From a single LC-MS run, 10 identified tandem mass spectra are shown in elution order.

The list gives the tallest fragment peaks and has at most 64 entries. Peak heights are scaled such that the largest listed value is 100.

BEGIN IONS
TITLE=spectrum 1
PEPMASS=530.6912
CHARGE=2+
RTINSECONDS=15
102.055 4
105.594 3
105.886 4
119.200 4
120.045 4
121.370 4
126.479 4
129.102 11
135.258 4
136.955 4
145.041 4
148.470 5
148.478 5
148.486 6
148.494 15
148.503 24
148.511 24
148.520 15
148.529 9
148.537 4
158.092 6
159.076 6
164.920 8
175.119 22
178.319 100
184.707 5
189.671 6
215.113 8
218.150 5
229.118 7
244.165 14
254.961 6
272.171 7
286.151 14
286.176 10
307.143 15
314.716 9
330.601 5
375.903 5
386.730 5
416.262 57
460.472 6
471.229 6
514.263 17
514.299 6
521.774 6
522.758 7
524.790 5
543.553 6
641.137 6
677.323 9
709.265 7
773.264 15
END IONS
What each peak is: 102.055 is immonium E; 129.102 is y1-H2O; 159.076 is b2; 307.143 is y2; 709.265 is y6-CH4SO; 773.264 is y6
Leading candidate: TGEGM(ox)M(ox)DC(cam)K
Posterior probability: 90%

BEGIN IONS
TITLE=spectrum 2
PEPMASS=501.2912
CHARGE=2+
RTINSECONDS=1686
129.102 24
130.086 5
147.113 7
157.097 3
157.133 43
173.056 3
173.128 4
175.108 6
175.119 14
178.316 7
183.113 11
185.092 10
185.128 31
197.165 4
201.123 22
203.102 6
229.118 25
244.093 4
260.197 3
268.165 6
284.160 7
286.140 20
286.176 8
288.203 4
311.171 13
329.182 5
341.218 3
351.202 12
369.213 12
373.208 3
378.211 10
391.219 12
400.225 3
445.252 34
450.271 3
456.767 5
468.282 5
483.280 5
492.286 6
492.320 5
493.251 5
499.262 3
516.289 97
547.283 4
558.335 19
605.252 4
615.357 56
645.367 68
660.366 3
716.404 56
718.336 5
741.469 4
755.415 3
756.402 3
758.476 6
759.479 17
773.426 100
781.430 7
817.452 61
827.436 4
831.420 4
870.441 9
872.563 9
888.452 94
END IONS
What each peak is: 157.133 is a2; 173.128 is int(TV-CO); 175.108 is int(TT-CO); 175.119 is y1; 183.113 is int(TV-H2O); 185.092 is int(TT-H2O); 185.128 is b2; 201.123 is int(TV); 203.102 is int(TT); 268.165 is b3-H2O; 286.176 is b3; 329.182 is int(TVAG); 369.213 is b4-H2O; 373.208 is int(TTVA); 400.225 is y8-H2O++; 445.252 is y4; 456.767 is y9-H2O++; 468.282 is b5-H2O; 492.286 is prec-H2O++; 499.262 is y5-NH3; 516.289 is y5; 615.357 is y6; 716.404 is y7; 817.452 is y8
Leading candidate: ALTTVAGNVR
Posterior probability: 95%
Apparently also in the isolation window: IDGASGNVLR, 2+, precursor 501.27. Ions: 229.118 is b2; 286.140 is b3; 288.203 is y2; 558.335 is y5; 645.367 is y6; 773.426 is y8; 888.452 is y9

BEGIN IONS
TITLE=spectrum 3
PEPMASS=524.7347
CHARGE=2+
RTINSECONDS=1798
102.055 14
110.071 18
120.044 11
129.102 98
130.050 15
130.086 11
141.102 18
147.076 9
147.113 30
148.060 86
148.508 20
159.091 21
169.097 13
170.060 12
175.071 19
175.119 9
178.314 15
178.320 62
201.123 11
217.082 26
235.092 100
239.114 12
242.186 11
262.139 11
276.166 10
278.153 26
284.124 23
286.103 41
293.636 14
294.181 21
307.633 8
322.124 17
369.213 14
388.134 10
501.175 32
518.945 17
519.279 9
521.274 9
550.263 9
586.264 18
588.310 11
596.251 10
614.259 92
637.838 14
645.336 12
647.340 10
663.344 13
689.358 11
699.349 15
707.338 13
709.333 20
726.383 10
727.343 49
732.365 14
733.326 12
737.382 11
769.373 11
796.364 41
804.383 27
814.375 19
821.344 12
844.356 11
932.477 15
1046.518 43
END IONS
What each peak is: 102.055 is immonium E; 110.071 is immonium H; 130.050 is y1-H2O; 148.060 is y1; 217.082 is y2-H2O; 235.092 is y2; 239.114 is b2; 307.633 is b5++; 322.124 is y3; 501.175 is b4; 550.263 is b5-CH4SO; 586.264 is a5; 596.251 is b5-H2O; 614.259 is b5; 663.344 is b6-CH4SO; 699.349 is a6; 709.333 is b6-H2O; 727.343 is b6; 796.364 is b7-H2O; 814.375 is b7
Leading candidate: HTM(ox)DLLSSE
Posterior probability: 99%

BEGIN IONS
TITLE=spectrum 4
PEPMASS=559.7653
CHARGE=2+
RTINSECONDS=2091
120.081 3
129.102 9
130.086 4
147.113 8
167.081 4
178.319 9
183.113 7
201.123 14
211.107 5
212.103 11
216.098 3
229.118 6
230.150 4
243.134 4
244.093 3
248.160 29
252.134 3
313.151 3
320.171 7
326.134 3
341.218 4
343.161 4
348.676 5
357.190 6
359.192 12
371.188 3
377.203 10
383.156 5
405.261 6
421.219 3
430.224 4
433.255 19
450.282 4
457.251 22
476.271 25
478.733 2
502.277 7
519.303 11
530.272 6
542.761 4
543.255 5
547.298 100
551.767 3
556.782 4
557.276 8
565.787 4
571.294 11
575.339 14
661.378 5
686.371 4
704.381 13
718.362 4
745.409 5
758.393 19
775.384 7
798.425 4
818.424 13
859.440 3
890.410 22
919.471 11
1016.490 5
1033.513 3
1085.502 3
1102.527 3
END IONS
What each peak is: 120.081 is immonium F; 201.123 is a2; 211.107 is b2-H2O; 229.118 is b2; 326.134 is b3-H2O; 383.156 is b4-H2O; 457.251 is y5; 571.294 is y6; 718.362 is y7; 775.384 is y8; 890.410 is y9
Leading candidate: EVDGFNPGAGR
Posterior probability: 99%

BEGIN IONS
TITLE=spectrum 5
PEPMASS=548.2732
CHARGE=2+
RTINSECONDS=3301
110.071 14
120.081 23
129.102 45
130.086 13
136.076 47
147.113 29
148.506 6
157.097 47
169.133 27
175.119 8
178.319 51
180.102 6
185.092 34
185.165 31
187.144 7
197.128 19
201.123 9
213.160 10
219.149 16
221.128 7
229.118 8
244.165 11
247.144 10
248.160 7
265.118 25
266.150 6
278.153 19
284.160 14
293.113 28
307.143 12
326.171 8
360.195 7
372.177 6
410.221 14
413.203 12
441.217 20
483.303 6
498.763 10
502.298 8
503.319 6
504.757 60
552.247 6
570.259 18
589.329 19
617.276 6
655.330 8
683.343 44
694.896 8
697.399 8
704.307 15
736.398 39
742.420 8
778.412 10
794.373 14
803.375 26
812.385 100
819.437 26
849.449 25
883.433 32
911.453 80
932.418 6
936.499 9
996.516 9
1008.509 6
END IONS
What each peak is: 129.102 is y1-H2O; 130.086 is y1-NH3; 136.076 is immonium Y; 147.113 is y1; 157.097 is a2; 169.133 is int(PV-CO); 185.092 is b2; 197.128 is int(PV); 201.123 is int(VE-CO); 229.118 is int(VE); 265.118 is int(EY-CO); 266.150 is b3-H2O; 278.153 is y2; 284.160 is b3; 293.113 is int(EY); 326.171 is int(PVE); 372.177 is int(EIE); 413.203 is b4; 441.217 is y3; 504.757 is y8++; 552.247 is y4-H2O; 570.259 is y4; 655.330 is b6; 683.343 is y5; 794.373 is y6-H2O; 812.385 is y6; 911.453 is y7; 1008.509 is y8
Leading candidate: SPVEIEYMK
Posterior probability: 99%

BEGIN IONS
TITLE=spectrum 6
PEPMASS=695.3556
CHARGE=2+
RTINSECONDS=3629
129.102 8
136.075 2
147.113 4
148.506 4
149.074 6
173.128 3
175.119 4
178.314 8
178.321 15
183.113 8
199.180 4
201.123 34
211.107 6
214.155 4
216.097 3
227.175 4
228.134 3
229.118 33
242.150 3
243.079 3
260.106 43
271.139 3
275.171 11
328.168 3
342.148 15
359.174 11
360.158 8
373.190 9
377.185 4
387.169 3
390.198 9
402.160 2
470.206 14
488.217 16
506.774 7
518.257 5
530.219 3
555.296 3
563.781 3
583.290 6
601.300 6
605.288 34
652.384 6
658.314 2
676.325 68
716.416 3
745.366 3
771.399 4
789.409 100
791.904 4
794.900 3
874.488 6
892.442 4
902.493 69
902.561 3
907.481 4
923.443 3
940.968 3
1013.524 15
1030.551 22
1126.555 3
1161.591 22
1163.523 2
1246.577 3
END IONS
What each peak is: 129.102 is y1-H2O; 147.113 is y1; 199.180 is int(II-CO); 201.123 is a2; 211.107 is b2-H2O; 214.155 is int(QI-CO); 216.097 is int(SQ); 227.175 is int(II); 229.118 is b2; 242.150 is int(QI); 260.106 is int(MQ); 275.171 is y3; 342.148 is b3-H2O; 359.174 is int(VMQ); 360.158 is b3; 373.190 is int(MQI); 390.198 is y4; 402.160 is int(ASQD); 470.206 is b4-H2O; 488.217 is b4; 506.774 is y10-H2O++; 518.257 is y5; 583.290 is b5-H2O; 601.300 is b5; 605.288 is y6; 658.314 is y7-H2O; 676.325 is y7; 771.399 is y8-H2O; 789.409 is y8; 902.493 is y9; 1013.524 is y10-NH3; 1030.551 is y10; 1161.591 is y11
Leading candidate: EVMQIIASQDGAK
Posterior probability: 99%

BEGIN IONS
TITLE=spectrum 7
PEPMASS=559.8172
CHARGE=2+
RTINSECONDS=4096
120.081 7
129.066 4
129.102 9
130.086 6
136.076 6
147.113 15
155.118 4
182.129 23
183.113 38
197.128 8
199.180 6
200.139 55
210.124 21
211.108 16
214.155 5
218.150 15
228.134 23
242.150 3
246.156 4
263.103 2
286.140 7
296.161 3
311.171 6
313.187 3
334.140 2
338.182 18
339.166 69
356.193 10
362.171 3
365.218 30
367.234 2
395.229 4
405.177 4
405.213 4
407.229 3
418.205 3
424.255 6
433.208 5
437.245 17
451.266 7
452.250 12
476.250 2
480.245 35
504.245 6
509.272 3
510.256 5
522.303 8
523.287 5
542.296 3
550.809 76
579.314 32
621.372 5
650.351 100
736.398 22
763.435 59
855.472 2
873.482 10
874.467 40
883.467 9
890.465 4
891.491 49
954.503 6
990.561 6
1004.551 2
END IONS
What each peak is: 120.081 is immonium F; 129.102 is y1-H2O; 130.086 is y1-NH3; 147.113 is y1; 200.139 is a2; 210.124 is b2-H2O; 211.108 is b2-NH3; 214.155 is int(QI-CO); 218.150 is y2; 228.134 is b2; 242.150 is int(QI); 263.103 is int(DF); 286.140 is int(AVD); 313.187 is int(QIA); 334.140 is int(DFA); 338.182 is b3-H2O; 339.166 is b3-NH3; 356.193 is b3; 362.171 is int(VDF); 365.218 is y3; 433.208 is int(AVDF); 437.245 is y8-H2O++; 451.266 is b4-H2O; 452.250 is b4-NH3; 480.245 is y4; 522.303 is b5-H2O; 523.287 is b5-NH3; 550.809 is prec-H2O++; 579.314 is y5; 621.372 is b6-H2O; 650.351 is y6; 736.398 is b7-H2O; 763.435 is y7; 873.482 is y8-H2O; 874.467 is y8-NH3; 883.467 is b8-H2O; 891.491 is y8; 954.503 is b9-H2O; 990.561 is y9
Leading candidate: QVQIAVDFAK
Posterior probability: 99%

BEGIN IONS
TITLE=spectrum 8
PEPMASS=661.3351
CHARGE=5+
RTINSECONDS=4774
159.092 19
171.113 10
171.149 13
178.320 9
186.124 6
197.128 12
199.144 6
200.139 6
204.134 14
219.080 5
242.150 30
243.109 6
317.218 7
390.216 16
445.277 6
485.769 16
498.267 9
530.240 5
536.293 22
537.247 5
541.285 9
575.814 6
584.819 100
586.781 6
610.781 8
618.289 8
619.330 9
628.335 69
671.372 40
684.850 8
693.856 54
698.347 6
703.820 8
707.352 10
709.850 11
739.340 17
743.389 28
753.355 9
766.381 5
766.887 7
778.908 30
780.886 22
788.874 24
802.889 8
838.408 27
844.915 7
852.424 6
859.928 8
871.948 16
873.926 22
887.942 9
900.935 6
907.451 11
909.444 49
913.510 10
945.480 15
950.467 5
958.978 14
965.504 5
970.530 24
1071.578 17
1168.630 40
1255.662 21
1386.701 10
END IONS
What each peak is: 159.092 is immonium W; 171.113 is int(AV); 171.149 is int(VV-CO); 186.124 is y2-H2O; 199.144 is int(VV); 204.134 is y2; 219.080 is int(MS); 242.150 is b3; 243.109 is int(NQ); 317.218 is y3; 390.216 is y13+++; 445.277 is y5; 485.769 is y11++; 498.267 is int(PTGGGK); 536.293 is y12++; 575.814 is y13-H2O++; 584.819 is y13++; 619.330 is y14-H2O++; 628.335 is y14++; 671.372 is y7; 684.850 is y15-H2O++; 693.856 is y15++; 698.347 is b15-H2O++; 707.352 is b15++; 743.389 is y16++; 778.908 is y17++; 780.886 is b16++; 871.948 is y18++; 873.926 is b17++; 900.935 is b18-NH3++; 907.451 is y28+++; 909.444 is b18++; 913.510 is y10; 945.480 is y19++; 950.467 is b19-NH3++; 958.978 is b19++; 970.530 is y11; 1071.578 is y12; 1168.630 is y13; 1255.662 is y14; 1386.701 is y15
Leading candidate: AAVVNQGGGHANHSLFWAVMSPTGGGKPEGALGK
Posterior probability: 90%

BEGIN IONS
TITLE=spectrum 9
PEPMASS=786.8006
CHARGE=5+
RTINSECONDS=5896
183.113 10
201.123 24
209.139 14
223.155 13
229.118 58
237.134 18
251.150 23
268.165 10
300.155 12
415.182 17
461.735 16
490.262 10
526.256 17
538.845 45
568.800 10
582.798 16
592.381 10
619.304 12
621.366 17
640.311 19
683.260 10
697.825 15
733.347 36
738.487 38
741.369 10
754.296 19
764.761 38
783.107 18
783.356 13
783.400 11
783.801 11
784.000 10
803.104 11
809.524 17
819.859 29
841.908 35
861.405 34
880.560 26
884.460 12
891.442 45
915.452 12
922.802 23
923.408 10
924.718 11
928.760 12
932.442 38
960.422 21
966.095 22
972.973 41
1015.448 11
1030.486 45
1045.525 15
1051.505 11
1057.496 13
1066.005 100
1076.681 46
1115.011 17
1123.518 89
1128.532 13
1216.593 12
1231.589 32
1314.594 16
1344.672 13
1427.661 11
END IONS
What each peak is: 209.139 is a2; 237.134 is b2; 268.165 is int(APV); 461.735 is b8++; 526.256 is b9++; 538.845 is y11++; 582.798 is b10++; 592.381 is int(PKPVAV); 621.366 is y19+++; 640.311 is b11++; 697.825 is b12++; 738.487 is y7; 764.761 is y23+++; 783.400 is prec-NH3^5; 803.104 is y24+++; 809.524 is y8; 819.859 is b14++; 880.560 is y9; 884.460 is y26+++; 922.802 is y27+++; 1051.505 is b9; 1076.681 is y11; 1427.661 is b26++
Leading candidate: HVIKAEEDELDDEDPFADLRDTSAAAPVAAPKPVAVK
Posterior probability: 90%
Apparently also in the isolation window: IDADYVNSHLGELAQNEDLSR, 3+, precursor 787.04. Ions: 229.118 is b2; 300.155 is b3; 415.182 is b4; 490.262 is y4; 619.304 is y5; 733.347 is y6; 861.405 is y7; 932.442 is y8; 1015.448 is b9; 1045.525 is y9; 1128.532 is b10; 1231.589 is y11; 1314.594 is b12; 1344.672 is y12

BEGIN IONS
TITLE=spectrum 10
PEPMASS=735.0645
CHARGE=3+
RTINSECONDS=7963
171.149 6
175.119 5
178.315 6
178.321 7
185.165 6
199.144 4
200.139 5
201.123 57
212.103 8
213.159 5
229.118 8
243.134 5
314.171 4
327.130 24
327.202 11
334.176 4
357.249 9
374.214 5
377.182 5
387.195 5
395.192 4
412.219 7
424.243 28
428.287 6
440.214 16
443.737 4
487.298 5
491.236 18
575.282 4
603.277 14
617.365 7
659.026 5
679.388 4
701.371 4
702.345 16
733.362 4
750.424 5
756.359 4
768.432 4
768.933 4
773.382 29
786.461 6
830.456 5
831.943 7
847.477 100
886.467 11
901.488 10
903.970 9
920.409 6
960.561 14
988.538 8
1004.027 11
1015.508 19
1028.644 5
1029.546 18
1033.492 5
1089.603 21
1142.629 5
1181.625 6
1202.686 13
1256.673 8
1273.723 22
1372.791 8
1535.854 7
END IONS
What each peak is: 201.123 is a2; 212.103 is int(PN); 229.118 is b2; 243.134 is int(IE); 314.171 is int(AIE); 327.130 is int(PND); 334.176 is int(YVA); 357.249 is y3; 412.219 is a4; 424.243 is y8++; 428.287 is y4; 440.214 is b4; 491.236 is int(PANHA); 603.277 is int(PNDIY); 659.026 is y18+++; 679.388 is y6; 702.345 is int(PNDIYV); 750.424 is y7; 768.432 is y14++; 768.933 is y14++ M+1; 830.456 is y8-NH3; 847.477 is y8; 960.561 is y9; 1089.603 is y10; 1202.686 is y11; 1273.723 is y12; 1372.791 is y13; 1535.854 is y14
Leading candidate: DLPNDIYVAIEIPANHAPIK
Posterior probability: 99%

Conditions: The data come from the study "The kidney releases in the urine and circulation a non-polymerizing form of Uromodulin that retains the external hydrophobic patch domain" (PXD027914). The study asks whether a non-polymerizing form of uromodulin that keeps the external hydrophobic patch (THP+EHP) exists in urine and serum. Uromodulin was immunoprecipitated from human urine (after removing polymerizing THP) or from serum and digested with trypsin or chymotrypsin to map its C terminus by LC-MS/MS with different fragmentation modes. Recorded for this sample: organism: Homo sapiens; method: Orbitrap Fusion Lumos, trypsin digest, EThcD. Protease: trypsin. The fragmentation method was HCD.